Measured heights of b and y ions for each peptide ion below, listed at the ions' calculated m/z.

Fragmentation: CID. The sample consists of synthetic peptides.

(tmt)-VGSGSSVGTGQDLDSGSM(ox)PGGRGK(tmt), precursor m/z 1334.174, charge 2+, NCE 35
386.260	20	b2
473.292	20	b3
589.398	20	y3
646.420	10	y4
703.441	10	y5
704.378	40	b6
800.494	110	y6
803.446	60	b7
860.468	20	b8
932.955	20	y17 2+
947.529	20	y7
961.515	40	b9
982.489	20	y18 2+
1034.561	10	y8
1091.583	40	y9
1098.032	20	y21 2+
1118.029	20	b22 2+
1141.548	20	y22 2+
1146.595	80	b11
1170.058	60	y23 2+
1178.615	609	y10
1261.622	559	b12
1293.642	909	y11
1374.706	30	b13
1406.726	380	y12
1489.733	999	b14
1521.753	30	y13
1633.787	30	b16
1706.833	20	y15
1720.819	20	b17
1864.902	70	y17
1867.854	40	b18
1963.970	10	y18
1964.907	10	b19

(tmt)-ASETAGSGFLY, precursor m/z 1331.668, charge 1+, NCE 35
388.239	10	b2
517.282	110	b3
618.330	150	b4
689.367	180	b5
746.388	140	b6
815.393	50	y8
833.420	180	b7
890.442	220	b8
1031.468	20	y10
1037.510	769	b9
1150.594	999	b10

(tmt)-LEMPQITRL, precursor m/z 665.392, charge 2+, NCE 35
288.203	20	y2
315.700	170	y5 2+
343.254	330	b1
389.251	60	y3
472.297	999	b2
494.268	30	y8 2+
502.335	60	y4
599.844	779	b8 2+
603.337	939	b3
630.393	80	y5
700.390	40	b4
727.446	689	y6
828.449	699	b5
858.487	789	y7
941.533	390	b6
987.529	629	y8
1042.580	170	b7

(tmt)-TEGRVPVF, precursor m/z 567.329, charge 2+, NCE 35
265.155	32	y2
331.218	117	b1
337.195	999	b4 2+
362.207	170	y3
386.729	223	b5 2+
435.256	213	b6 2+
460.260	457	b2
461.276	128	y4
484.790	627	b7 2+
517.282	106	b3
617.377	21	y5
673.383	138	b4
674.398	627	y6
772.451	96	b5
803.441	181	y7
869.504	11	b6
968.573	32	b7

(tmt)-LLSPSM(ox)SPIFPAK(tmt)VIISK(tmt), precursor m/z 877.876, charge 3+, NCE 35
343.254	500	b1
376.276	749	y1
456.338	500	b2
463.308	250	y2
543.370	749	b3
576.392	250	y3
657.450	749	y8 2+
689.476	500	y4
730.984	749	y9 2+
787.526	749	y10 2+
788.544	500	y5
836.052	999	y11 2+
922.541	500	b13 2+
961.523	250	b7
972.076	500	b14 2+
996.602	250	y14 2+
1028.618	500	b15 2+
1045.128	749	y15 2+
1085.160	500	b16 2+
1088.644	999	y16 2+
1128.676	250	b17 2+
1145.186	500	y17 2+
1145.802	500	y6
1171.659	250	b9
1313.892	500	y8

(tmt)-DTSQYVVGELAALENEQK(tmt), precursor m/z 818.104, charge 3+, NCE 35
345.197	23	b1
376.276	704	y1
446.245	45	b2
495.277	45	y6 2+
504.334	386	y2
530.795	68	y7 2+
533.277	45	b3
566.314	23	y8 2+
622.856	45	y9 2+
633.377	272	y3
661.335	999	b4
687.377	295	y10 2+
747.420	704	y4
824.399	45	b5
876.462	590	y5
923.467	182	b6
960.517	23	y15 2+
989.547	250	y6
1004.033	23	y16 2+
1022.536	250	b7
1060.584	204	y7
1079.557	45	b8
1131.621	136	y8
1208.600	114	b9
1321.684	68	b10
1392.721	114	b11
1463.758	114	b12
1576.842	68	b13
1705.885	45	b14

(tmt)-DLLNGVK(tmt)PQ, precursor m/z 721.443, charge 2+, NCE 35
244.129	30	y2
345.197	170	b1
458.281	130	b2
571.365	140	b3
599.882	999	b7 2+
601.387	110	y3
648.408	110	b8 2+
685.408	100	b4
700.456	20	y4
742.430	90	b5
757.477	100	y5
841.498	160	b6
871.520	150	y6
984.604	80	y7
1097.688	70	y8
1198.756	70	b7

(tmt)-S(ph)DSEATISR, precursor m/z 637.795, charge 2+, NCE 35
262.151	70	y2
375.235	60	y3
397.169	100	b1
476.283	120	y4
512.195	509	b2
547.320	450	y5
599.228	90	b3
676.362	90	y6
728.270	130	b4
763.394	999	y7
799.307	100	b5
878.421	230	y8
900.355	10	b6
1013.439	20	b7
1100.471	20	b8

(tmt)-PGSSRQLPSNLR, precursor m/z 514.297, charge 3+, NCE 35
175.119	100	y1
288.203	30	y2
293.669	100	y5 2+
350.211	10	y6 2+
357.708	380	b5 2+
384.244	60	b2
402.246	30	y3
414.240	20	y7 2+
421.738	130	b6 2+
471.276	110	b3
478.280	340	b7 2+
489.278	110	y4
492.291	30	y8 2+
526.806	20	b8 2+
535.807	40	y9 2+
558.308	110	b4
570.322	140	b9 2+
579.323	70	y10 2+
586.331	719	y5
607.834	80	y11 2+
627.344	999	b10 2+
683.886	400	b11 2+
699.415	170	y6
714.410	30	b5
827.473	210	y7
955.552	20	b7

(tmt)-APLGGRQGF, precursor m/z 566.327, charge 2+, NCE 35
223.108	20	y2
254.137	20	y4 2+
301.207	420	b1
351.166	10	y3
391.248	230	b6 2+
398.260	20	b2
416.227	30	y8 2+
455.277	60	b7 2+
483.788	100	b8 2+
511.344	130	b3
568.366	40	b4
621.310	80	y6
625.387	70	b5
734.394	30	y7
781.488	30	b6
831.447	999	y8

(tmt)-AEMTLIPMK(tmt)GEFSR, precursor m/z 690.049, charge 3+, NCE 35
301.207	96	b1
409.219	307	y3
430.250	307	b2
476.774	77	y6 2+
538.262	38	y4
542.295	38	y7 2+
561.290	250	b3
595.283	173	y5
647.363	307	y9 2+
662.338	596	b4
703.905	115	y10 2+
737.432	269	b9 2+
754.429	211	y11 2+
765.943	96	b10 2+
775.422	999	b5
819.949	250	y12 2+
830.464	730	b11 2+
884.470	288	y13 2+
888.506	634	b6
903.999	19	b12 2+
947.515	519	b13 2+
952.541	77	y6
1083.582	38	y7
1180.635	730	y8
1293.719	58	y9
1406.803	19	y10

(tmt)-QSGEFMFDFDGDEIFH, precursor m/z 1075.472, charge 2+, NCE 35
303.145	60	y2
358.229	80	b1
416.229	40	y3
445.261	30	b2
502.282	60	b3
545.272	100	y4
547.725	20	y9 2+
621.259	10	y10 2+
631.325	340	b4
660.299	50	y5
686.779	20	y11 2+
717.320	549	y6
760.314	60	y12 2+
778.393	290	b5
824.835	50	y13 2+
832.347	190	y7
853.346	40	y14 2+
909.434	619	b6
979.416	749	y8
1056.502	719	b7
1094.443	120	y9
1171.529	999	b8
1241.511	130	y10
1318.598	270	b9
1372.551	50	y11
1433.625	889	b10
1490.646	90	b11
1519.620	120	y12
1605.673	230	b12
1648.662	30	y13
1705.684	30	y14
1734.715	300	b13
1792.716	70	y15
1847.800	350	b14
1994.868	589	b15

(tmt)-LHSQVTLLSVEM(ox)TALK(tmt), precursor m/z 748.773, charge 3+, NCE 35
331.226	20	y4 2+
343.254	20	b1
376.276	470	y1
397.740	10	b5 2+
404.744	10	y5 2+
448.264	40	b6 2+
469.265	20	y6 2+
480.313	20	b2
489.360	529	y2
504.806	190	b7 2+
518.799	20	y7 2+
560.397	220	y3
561.348	230	b8 2+
562.315	80	y8 2+
604.864	80	b9 2+
654.398	60	b10 2+
661.445	160	y4
675.399	30	y10 2+
695.404	30	b4
718.919	370	b11 2+
725.923	40	y11 2+
792.437	260	b12 2+
794.472	40	b5
808.480	110	y5
842.961	300	b13 2+
878.479	759	b14 2+
895.520	20	b6
935.021	999	b15 2+
937.523	230	y6
951.532	40	y15 2+
1008.604	80	b7
1036.591	110	y7
1121.688	80	b8
1123.623	60	y8
1208.720	20	b9
1307.788	20	b10
1436.831	20	b11